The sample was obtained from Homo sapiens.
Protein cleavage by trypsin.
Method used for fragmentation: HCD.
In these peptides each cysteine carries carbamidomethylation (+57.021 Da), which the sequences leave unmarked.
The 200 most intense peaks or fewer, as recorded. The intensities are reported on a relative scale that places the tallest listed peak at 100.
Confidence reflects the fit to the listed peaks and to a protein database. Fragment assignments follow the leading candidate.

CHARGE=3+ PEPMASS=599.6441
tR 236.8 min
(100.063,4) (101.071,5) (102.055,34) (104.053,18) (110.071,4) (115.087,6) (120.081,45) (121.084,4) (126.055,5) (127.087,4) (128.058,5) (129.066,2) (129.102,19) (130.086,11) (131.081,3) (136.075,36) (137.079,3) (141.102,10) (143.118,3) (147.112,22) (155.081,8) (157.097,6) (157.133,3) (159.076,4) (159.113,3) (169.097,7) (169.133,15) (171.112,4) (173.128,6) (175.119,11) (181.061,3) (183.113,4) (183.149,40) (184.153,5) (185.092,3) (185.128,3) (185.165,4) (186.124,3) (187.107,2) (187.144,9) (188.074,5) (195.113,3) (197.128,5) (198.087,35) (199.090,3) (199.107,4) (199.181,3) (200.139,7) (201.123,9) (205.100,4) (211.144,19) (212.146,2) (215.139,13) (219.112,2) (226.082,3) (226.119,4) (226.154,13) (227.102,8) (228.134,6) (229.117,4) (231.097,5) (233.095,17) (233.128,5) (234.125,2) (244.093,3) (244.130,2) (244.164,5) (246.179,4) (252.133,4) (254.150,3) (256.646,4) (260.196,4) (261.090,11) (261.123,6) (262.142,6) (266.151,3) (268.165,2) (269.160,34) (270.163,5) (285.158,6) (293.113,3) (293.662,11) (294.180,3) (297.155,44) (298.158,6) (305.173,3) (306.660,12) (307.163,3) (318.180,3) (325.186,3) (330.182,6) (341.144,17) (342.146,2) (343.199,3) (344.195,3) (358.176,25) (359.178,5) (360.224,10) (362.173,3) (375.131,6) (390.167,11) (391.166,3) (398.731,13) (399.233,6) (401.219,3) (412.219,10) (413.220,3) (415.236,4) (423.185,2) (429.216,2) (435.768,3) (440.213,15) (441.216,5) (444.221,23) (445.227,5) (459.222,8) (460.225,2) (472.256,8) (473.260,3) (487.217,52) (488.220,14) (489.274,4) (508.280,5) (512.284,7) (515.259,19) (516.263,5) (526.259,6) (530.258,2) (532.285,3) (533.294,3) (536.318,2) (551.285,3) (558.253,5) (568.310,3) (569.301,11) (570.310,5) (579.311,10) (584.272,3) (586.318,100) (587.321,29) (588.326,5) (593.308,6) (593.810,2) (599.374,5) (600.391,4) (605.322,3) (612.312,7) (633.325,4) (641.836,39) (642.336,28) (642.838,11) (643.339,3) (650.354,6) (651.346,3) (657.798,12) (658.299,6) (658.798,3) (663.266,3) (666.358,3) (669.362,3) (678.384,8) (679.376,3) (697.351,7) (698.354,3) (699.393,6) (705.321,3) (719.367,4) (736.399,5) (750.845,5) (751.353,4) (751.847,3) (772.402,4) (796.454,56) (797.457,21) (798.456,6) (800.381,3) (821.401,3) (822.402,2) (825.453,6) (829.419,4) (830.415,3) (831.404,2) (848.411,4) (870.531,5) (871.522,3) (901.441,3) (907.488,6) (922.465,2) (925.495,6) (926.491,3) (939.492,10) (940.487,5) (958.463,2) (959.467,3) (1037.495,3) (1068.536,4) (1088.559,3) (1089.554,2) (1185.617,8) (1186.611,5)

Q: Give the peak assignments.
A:
- 147.11: y1 +K
- 246.18: y2 +V
- 360.22: y3 +N
- 586.32: y5 +PE
- 293.66: y5++
- 796.45: y7 +PL
- 398.73: y7++
- 925.50: y8 +E
- 1088.56: y9 +Y
- 1185.62: y10 +P
- 593.31: y10++
- 641.84: y11++ +P
- 198.09: b2 +(carb)-GP
- 297.16: b3 +V
- 444.22: b4 +F
- 515.26: b5 +A
- 612.31: b6 +P
- 129.10: y1-H2O
- 130.09: y1-NH3
- 343.20: y3-NH3
- 568.31: y5-H2O
- 907.49: y8-H2O
- 633.33: y11-NH3++
- 269.16: a3
- 141.10: internal AP-CO
- 169.10: internal AP
- 169.13: internal PV-CO
- 183.15: internal PL-CO
- 195.11: internal PP
- 197.13: internal PV
- 199.11: internal EP-CO
- 211.14: internal PL
- 219.11: internal FA
- 226.08: internal EN-H2O
- 227.10: internal EP
- 233.13: internal PY-CO
- 244.09: internal EN
- 261.12: internal PY
- 266.15: internal APP
- 293.11: internal YE
- 318.18: internal VFA
- 341.14: internal PEN
- 344.20: internal PVF
- 358.18: internal PPY
- 390.17: internal PYE
- 413.22: internal FAPP
- 415.24: internal PVFA
- 429.22: internal APPY
- 440.21: internal PENV
- 487.22: internal PPYE
- 512.28: internal PVFAP
- 551.29: internal PLPEN
- 584.27: internal PPYEP
- 697.35: internal PPYEPL
- 102.06: E immonium
- 120.08: F immonium
- 136.08: Y immonium
- 121.08: F immonium M+1
- 137.08: Y immonium M+1
- 184.15: internal PL-CO M+1
- 199.09: b2 M+1
- 212.15: internal PL M+1
- 270.16: a3 M+1
- 298.16: b3 M+1
- 342.15: internal PEN M+1
- 359.18: internal PPY M+1
- 399.23: y7++ M+1
- 441.22: internal PENV M+1
- 445.23: b4 M+1
- 488.22: internal PPYE M+1
- 516.26: b5 M+1
- 587.32: y5 M+1
- 588.33: y5 M+2
- 593.81: y10++ M+1
- 642.34: y11++ M+1
- 642.84: y11++ M+2
- 643.34: y11++ M+3
- 698.35: internal PPYEPL M+1
- 797.46: y7 M+1
- 798.46: y7 M+2
- 926.49: y8 M+1
- 1089.55: y9 M+1
- 1186.61: y10 M+1

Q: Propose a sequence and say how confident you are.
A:
* (carb)-GPVFAPPYEPLPENVK: high, 99%

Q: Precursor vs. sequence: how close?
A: m/z calculated: 599.6454. Resulting error: -2.2 ppm.